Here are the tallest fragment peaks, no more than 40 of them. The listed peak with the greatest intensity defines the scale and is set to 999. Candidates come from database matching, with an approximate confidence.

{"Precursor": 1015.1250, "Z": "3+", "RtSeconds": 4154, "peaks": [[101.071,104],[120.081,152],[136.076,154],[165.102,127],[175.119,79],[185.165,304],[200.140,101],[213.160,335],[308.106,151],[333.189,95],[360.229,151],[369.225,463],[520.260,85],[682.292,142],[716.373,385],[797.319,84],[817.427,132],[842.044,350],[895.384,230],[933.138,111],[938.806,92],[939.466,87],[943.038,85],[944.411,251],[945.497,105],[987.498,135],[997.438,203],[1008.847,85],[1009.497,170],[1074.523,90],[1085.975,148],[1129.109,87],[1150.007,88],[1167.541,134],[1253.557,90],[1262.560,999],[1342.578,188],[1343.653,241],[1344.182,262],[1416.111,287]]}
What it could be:
1. LVFC[Carbamidomethyl]PQQAEDDKC[Carbamidomethyl]GDIGISIDHD[Dehydrated]DGTR: long shot, 20%
2. LVFC[Carbamidomethyl]PQQAEDDKC[Carbamidomethyl]GDIGISIDHDD[Dehydrated]GTR: long shot, 20%
Identified fragments for the first candidate: y1 = 175.12, y3 = 333.19, y6 = 682.29, y7 = 797.32, y9 = 997.44, y11 = 1167.54, y20^2 = 1085.98, y21^2 = 1150.01, y23^2 = 1262.56, y24^2 = 1342.58, y24^3 = 895.38, y25^2 = 1416.11, y25^3 = 944.41, b2 = 213.16, b3 = 360.23, b4 = 520.26, y23-H2O^2 = 1253.56, a2 = 185.17, int(FC[Carbamidomethyl]) = 308.11, Imm-Q = 101.07, Imm-F = 120.08

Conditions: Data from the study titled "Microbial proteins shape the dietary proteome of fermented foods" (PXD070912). The sample: material: tempeh; extract: SDS lysate, S-Trap tryptic peptides. The proteins had been digested by trypsin. Mass spectrometer Orbitrap Exploris 480, fragmentation HCD.